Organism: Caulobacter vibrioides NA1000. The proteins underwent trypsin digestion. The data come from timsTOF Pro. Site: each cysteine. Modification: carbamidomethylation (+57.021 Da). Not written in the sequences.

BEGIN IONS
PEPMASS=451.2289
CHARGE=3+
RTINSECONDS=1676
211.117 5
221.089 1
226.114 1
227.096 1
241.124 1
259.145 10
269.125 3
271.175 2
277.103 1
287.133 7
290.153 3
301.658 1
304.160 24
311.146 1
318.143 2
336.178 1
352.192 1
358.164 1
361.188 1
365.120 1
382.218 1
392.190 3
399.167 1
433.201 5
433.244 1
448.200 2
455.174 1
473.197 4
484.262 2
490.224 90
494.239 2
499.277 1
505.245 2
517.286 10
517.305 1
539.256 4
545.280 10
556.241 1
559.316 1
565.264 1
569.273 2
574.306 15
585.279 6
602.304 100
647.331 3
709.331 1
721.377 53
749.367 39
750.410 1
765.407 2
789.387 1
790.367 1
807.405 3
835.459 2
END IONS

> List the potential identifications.
ARPGYGFLGEER 99%

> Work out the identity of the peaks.
211.117	b2-NH3
221.089	int GY
287.133	y2-NH3
301.658	b6^2
304.160	y2
318.143	int PGY
382.218	b4
433.201	y3
473.197	y4-NH3
490.224	y4
505.245	y9-H2O^2
517.286	a5
545.280	b5
574.306	a6
585.279	b6-NH3
602.304	b6
721.377	a7
749.367	b7
789.387	y7-H2O
790.367	y7-NH3
807.405	y7

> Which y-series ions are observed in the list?
y2, y3, y4 and y7.

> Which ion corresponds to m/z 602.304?
The peak at m/z 602.304 belongs to b6, i.e. the first 6 residues (ARPGYG), charge 1+.